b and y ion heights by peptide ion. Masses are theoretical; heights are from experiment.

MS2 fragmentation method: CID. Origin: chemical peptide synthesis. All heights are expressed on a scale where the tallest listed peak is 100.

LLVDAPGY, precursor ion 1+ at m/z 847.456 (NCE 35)
[
326.24;2 <b_3>
336.16;75 <y_3>
407.19;16 <y_4>
441.27;3 <b_4>
512.31;100 <b_5>
522.22;6 <y_5>
609.36;7 <b_6>
621.29;11 <y_6>
666.38;12 <b_7>
734.37;2 <y_7>
]

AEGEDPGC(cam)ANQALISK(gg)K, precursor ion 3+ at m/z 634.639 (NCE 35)
[
201.09;7 <b_2>
258.11;2 <b_3>
387.15;4 <b_4>
389.25;2 <y_2>
476.28;9 <y_3>
502.18;11 <b_5>
508.30;1 <y_8(2+)>
543.82;2 <y_9(2+)>
589.37;13 <y_4>
599.23;2 <b_6>
623.83;3 <y_10(2+)>
652.34;3 <y_11(2+)>
700.87;61 <y_12(2+)>
702.45;11 <y_5>
758.38;34 <y_13(2+)>
773.49;5 <y_6>
816.28;1 <b_8>
822.90;7 <y_14(2+)>
851.41;100 <y_15(2+)>
878.40;1 <b_16(2+)>
887.32;2 <b_9>
915.94;2 <y_16(2+)>
1200.46;2 <b_12>
]

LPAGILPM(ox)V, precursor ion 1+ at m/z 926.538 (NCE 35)
[
339.20;10 <b_4>
362.17;38 <y_3>
452.29;41 <b_5>
475.26;16 <y_4>
565.37;100 <b_6>
645.36;1 <y_6>
662.42;3 <b_7>
716.40;2 <y_7>
809.46;8 <b_8>
813.45;5 <y_8>
]

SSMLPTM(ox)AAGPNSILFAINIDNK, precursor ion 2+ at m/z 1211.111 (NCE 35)
[
376.18;6 <y_3>
419.20;2 <b_4>
489.27;4 <y_4>
603.31;37 <y_5>
617.30;3 <b_6>
624.35;2 <y_11(2+)>
681.37;2 <y_12(2+)>
716.39;16 <y_6>
729.90;2 <y_13(2+)>
758.41;2 <y_14(2+)>
764.33;7 <b_7>
787.43;23 <y_7>
829.45;3 <y_16(2+)>
835.37;8 <b_8>
902.97;3 <y_17(2+)>
906.41;10 <b_9>
934.50;35 <y_8>
953.49;5 <y_18(2+)>
963.43;11 <b_10>
1002.02;100 <y_19(2+)>
1047.58;32 <y_9>
1058.56;26 <y_20(2+)>
1060.48;4 <b_11>
1124.08;9 <y_21(2+)>
1160.67;7 <y_10>
1167.60;13 <y_22(2+)>
1174.52;8 <b_12>
1247.70;7 <y_11>
1261.56;3 <b_13>
1361.74;2 <y_12>
1374.64;11 <b_14>
1458.80;30 <y_13>
1487.72;15 <b_15>
1515.82;67 <y_14>
1586.85;27 <y_15>
1634.79;15 <b_16>
1657.89;20 <y_16>
1705.83;12 <b_17>
1804.93;4 <y_17>
1818.91;26 <b_18>
1905.97;2 <y_18>
1932.96;4 <b_19>
]

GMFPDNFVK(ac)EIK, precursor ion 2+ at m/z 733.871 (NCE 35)
[
260.20;1 <y_2>
336.14;6 <b_3>
389.24;3 <y_3>
548.22;2 <b_5>
559.34;6 <y_4>
566.31;100 <y_9(2+)>
639.84;70 <y_10(2+)>
658.41;4 <y_5>
662.26;1 <b_6>
705.36;2 <y_11(2+)>
805.48;3 <y_6>
809.33;2 <b_7>
908.40;2 <b_8>
919.52;5 <y_7>
1034.55;3 <y_8>
1078.50;4 <b_9>
1131.60;58 <y_9>
1207.55;3 <b_10>
1278.67;2 <y_10>
1320.63;9 <b_11>
]

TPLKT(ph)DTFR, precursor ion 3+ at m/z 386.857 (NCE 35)
[
175.12;5 <y_1>
199.11;14 <b_2>
212.12;1 <y_3(2+)>
220.65;1 <b_4(2+)>
311.15;29 <b_5(2+)>
312.19;2 <b_3>
322.19;15 <y_2>
360.14;4 <y_5(2+)>
368.67;26 <b_6(2+)>
419.19;5 <b_7(2+)>
423.24;14 <y_3>
424.19;13 <y_6(2+)>
440.29;10 <b_4>
480.73;100 <y_7(2+)>
492.73;1 <b_8(2+)>
529.26;64 <y_8(2+)>
538.26;8 <y_4>
621.30;4 <b_5>
719.28;1 <y_5>
]

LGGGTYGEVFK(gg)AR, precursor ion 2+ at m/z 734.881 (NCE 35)
[
228.13;1 <b_3>
246.16;9 <y_2>
285.16;2 <b_4>
386.20;4 <b_5>
460.75;1 <y_7(2+)>
488.29;32 <y_3>
542.28;4 <y_8(2+)>
549.27;7 <b_6>
592.81;6 <y_9(2+)>
606.29;2 <b_7>
612.31;9 <b_11(2+)>
621.32;6 <y_10(2+)>
635.36;66 <y_4>
647.82;1 <b_12(2+)>
649.83;27 <y_11(2+)>
678.34;29 <y_12(2+)>
834.40;9 <b_9>
863.47;20 <y_6>
920.49;100 <y_7>
981.47;5 <b_10>
1083.56;44 <y_8>
1184.61;6 <y_9>
1223.61;13 <b_11>
1241.63;1 <y_10>
1294.64;7 <b_12>
]

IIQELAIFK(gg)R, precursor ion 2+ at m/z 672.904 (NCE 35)
[
227.18;5 <b_2>
355.23;10 <b_3>
417.26;28 <y_2>
431.27;2 <y_6(2+)>
484.28;26 <b_4>
559.82;27 <y_8(2+)>
564.33;100 <y_3>
597.36;22 <b_5>
616.36;17 <y_9(2+)>
677.41;26 <y_4>
748.45;94 <y_5>
781.48;27 <b_7>
861.53;29 <y_6>
928.55;12 <b_8>
990.57;27 <y_7>
1118.63;17 <y_8>
1170.69;7 <b_9>
]

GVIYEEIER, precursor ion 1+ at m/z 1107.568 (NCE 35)
[
417.25;48 <y_3>
433.24;5 <b_4>
546.29;100 <y_4>
562.29;12 <b_5>
675.33;17 <y_5>
691.33;41 <b_6>
804.41;24 <b_7>
838.39;24 <y_6>
933.46;9 <b_8>
951.48;14 <y_7>
1050.55;5 <y_8>
]

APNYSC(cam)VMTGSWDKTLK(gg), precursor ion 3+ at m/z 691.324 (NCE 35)
[
261.16;99 <y_1>
283.14;5 <b_3>
302.19;8 <y_4(2+)>
359.71;3 <y_5(2+)>
374.24;27 <y_2>
446.20;27 <b_4>
452.75;29 <y_6(2+)>
475.29;20 <y_3>
496.26;23 <y_7(2+)>
524.77;27 <y_8(2+)>
533.24;11 <b_5>
575.30;41 <y_9(2+)>
603.38;36 <y_4>
640.82;19 <y_10(2+)>
718.41;100 <y_5>
770.37;16 <y_12(2+)>
792.33;76 <b_7>
799.34;12 <b_14(2+)>
813.88;76 <y_13(2+)>
849.87;37 <b_15(2+)>
895.42;33 <y_14(2+)>
904.49;57 <y_6>
906.41;87 <b_16(2+)>
923.38;45 <b_8>
952.44;81 <y_15(2+)>
991.52;28 <y_7>
1000.96;4 <y_16(2+)>
1024.42;16 <b_9>
1048.54;32 <y_8>
1081.44;17 <b_10>
1149.59;17 <y_9>
1168.48;12 <b_11>
1280.63;4 <y_10>
1469.58;4 <b_13>
]

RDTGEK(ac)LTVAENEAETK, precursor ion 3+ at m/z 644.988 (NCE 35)
[
189.11;2 <y_3(2+)>
248.16;16 <y_2>
272.14;3 <b_2>
365.18;8 <b_6(2+)>
373.18;4 <b_3>
377.20;23 <y_3>
410.69;2 <y_7(2+)>
421.72;17 <b_7(2+)>
430.20;5 <b_4>
446.21;11 <y_8(2+)>
448.24;17 <y_4>
472.25;36 <b_8(2+)>
495.74;10 <y_9(2+)>
521.78;35 <b_9(2+)>
546.26;20 <y_10(2+)>
557.30;76 <b_10(2+)>
559.25;10 <b_5>
577.28;8 <y_5>
602.81;6 <y_11(2+)>
621.82;45 <b_11(2+)>
678.84;11 <b_12(2+)>
687.86;5 <y_12(2+)>
691.33;32 <y_6>
729.35;12 <b_6>
743.36;30 <b_13(2+)>
752.38;2 <y_13(2+)>
778.88;58 <b_14(2+)>
780.89;4 <y_14(2+)>
820.37;62 <y_7>
831.42;4 <y_15(2+)>
842.44;19 <b_7>
843.40;84 <b_15(2+)>
888.93;2 <y_16(2+)>
891.41;100 <y_8>
893.93;25 <b_16(2+)>
943.48;14 <b_8>
990.47;24 <y_9>
1042.55;13 <b_9>
1091.52;13 <y_10>
1113.59;4 <b_10>
1204.61;2 <y_11>
]

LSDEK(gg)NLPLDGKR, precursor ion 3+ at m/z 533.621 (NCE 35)
[
175.12;3 <y_1>
201.12;6 <b_2>
238.13;2 <y_4(2+)>
294.68;2 <y_5(2+)>
303.21;1 <y_2>
316.15;3 <b_3>
343.20;54 <y_6(2+)>
344.17;5 <b_5(2+)>
360.24;15 <y_3>
399.75;8 <y_7(2+)>
401.19;10 <b_6(2+)>
445.19;7 <b_4>
456.77;6 <y_8(2+)>
457.73;13 <b_7(2+)>
475.26;21 <y_4>
506.26;8 <b_8(2+)>
577.84;16 <y_9(2+)>
588.35;13 <y_5>
620.31;5 <b_10(2+)>
642.36;18 <y_10(2+)>
648.83;6 <b_11(2+)>
685.40;76 <y_6>
687.33;17 <b_5>
699.87;100 <y_11(2+)>
712.87;2 <b_12(2+)>
743.39;64 <y_12(2+)>
798.48;2 <y_7>
801.37;11 <b_6>
914.46;18 <b_7>
]